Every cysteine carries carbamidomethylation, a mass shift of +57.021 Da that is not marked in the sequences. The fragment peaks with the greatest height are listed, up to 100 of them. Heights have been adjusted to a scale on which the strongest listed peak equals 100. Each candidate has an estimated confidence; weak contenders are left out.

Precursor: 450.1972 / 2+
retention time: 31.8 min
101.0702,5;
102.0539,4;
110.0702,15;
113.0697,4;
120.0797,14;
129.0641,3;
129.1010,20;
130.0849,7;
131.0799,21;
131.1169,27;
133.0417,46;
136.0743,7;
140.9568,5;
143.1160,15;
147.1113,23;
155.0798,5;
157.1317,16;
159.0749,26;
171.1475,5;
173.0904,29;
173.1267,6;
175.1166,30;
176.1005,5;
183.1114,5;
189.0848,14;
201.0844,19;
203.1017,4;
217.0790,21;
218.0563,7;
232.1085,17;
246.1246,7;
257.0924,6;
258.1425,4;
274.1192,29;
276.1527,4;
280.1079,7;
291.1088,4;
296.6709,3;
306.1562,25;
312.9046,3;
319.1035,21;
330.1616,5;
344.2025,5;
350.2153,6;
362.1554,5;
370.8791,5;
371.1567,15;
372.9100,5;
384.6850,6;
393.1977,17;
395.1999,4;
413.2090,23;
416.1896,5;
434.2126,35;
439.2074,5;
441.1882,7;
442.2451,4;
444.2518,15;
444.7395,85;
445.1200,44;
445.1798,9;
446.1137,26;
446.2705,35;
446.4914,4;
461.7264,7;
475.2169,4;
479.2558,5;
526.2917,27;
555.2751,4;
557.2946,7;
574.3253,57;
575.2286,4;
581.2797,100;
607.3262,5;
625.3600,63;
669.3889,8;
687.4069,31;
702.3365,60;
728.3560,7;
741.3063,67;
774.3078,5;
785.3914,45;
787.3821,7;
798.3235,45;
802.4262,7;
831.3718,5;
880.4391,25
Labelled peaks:
Q immonium 101.0702
F immonium 120.0797
a2+ 131.0799
C(cam) immonium 133.0417
b2+ 159.0749
y1+ 175.1166
a3+ 291.1088
y2+ 306.1562
b3+ 319.1035
y5++ 371.1567
y3+ 434.2126
precursor-H2O++ 441.1882
y4+ 581.2797
y5+ 741.3063
y6+ 798.3235
Proposed sequence: TGCFQMR 99%
Calculated monoisotopic mass: 898.3789 Da; Matched intensity: 31%; Backbone bonds with an ion: 6 of 6; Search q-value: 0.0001; Protein: Sodium-dependent phosphate transport protein 2B (SLC34A2, O95436); Position in protein: 611-617; Organism: Homo sapiens; Measured neutral mass: 898.380 Da; Cleavage: one end was not made by the enzyme

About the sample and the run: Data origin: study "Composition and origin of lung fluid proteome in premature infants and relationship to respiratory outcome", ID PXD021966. The sample comes from Homo sapiens. Experimental condition: material: tracheal aspirate; clinical group: intubated premature infant with lung injury. Digestion of the proteins employed trypsin. Measured on Q Exactive (HCD).